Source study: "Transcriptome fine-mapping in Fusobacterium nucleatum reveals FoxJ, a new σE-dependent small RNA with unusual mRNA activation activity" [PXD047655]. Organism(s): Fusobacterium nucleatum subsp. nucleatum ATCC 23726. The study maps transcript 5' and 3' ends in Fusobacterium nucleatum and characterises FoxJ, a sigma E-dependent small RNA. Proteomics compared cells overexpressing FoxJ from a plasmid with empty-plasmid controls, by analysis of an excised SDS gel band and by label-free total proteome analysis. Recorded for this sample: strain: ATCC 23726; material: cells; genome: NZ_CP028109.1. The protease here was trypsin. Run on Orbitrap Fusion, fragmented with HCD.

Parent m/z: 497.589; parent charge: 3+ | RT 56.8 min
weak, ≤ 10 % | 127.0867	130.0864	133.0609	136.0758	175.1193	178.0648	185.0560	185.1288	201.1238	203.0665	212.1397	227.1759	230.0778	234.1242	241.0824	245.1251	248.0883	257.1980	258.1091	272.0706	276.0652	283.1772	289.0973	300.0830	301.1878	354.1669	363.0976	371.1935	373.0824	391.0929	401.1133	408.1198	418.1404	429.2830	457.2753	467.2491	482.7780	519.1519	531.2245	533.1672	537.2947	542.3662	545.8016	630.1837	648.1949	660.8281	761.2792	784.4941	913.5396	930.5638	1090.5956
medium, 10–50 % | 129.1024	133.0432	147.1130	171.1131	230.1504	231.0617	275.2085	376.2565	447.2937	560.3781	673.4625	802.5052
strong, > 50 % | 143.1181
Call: GIDDC(+57.02)QELLATKK
Assignment confidence: 0.99
Modifications: carbamidomethylation on C5 | Calculated mass: 1489.7446 Da | Intensity explained: 84% | Bonds covered: 10 of 12 | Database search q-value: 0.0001 | Protein's organism: Fusobacterium nucleatum | Observed mass: 1489.745 Da | Residues the ladder does not order: G1-I2
Matched peaks: 129.1024 [y1-H2O] | 130.0864 [y1-NH3] | 133.0432 [imm(C(cam))] | 143.1181 [a2] | 147.1130 [y1] | 171.1131 [b2] | 185.1288 [internal LA] | 203.0665 [internal DD-CO] | 212.1397 [internal TK-H2O] | 227.1759 [internal LL] | 230.1504 [internal TK] | 231.0617 [internal DD] | 257.1980 [y2-H2O] | 258.1091 [internal QE] | 275.2085 [y2] | 276.0652 [internal DC(+57.02)] | 283.1772 [internal ATK-H2O] | 289.0973 [internal C(+57.02)Q] | 301.1878 [internal ATK] | 371.1935 [internal QEL] | 376.2565 [y3] | 391.0929 [internal DDC(+57.02)] | 418.1404 [internal C(+57.02)QE] | 429.2830 [y4-H2O] | 447.2937 [y4] | 457.2753 [y8-NH3++] | 519.1519 [internal DDC(+57.02)Q] | 531.2245 [internal C(+57.02)QEL] | 533.1672 [internal DC(+57.02)QE] | 542.3662 [y5-H2O] | 545.8016 [y9++] | 560.3781 [y5] | 660.8281 [y11++] | 673.4625 [y6] | 784.4941 [y7-H2O] | 802.5052 [y7] | 913.5396 [y8-NH3] | 930.5638 [y8] | 1090.5956 [y9]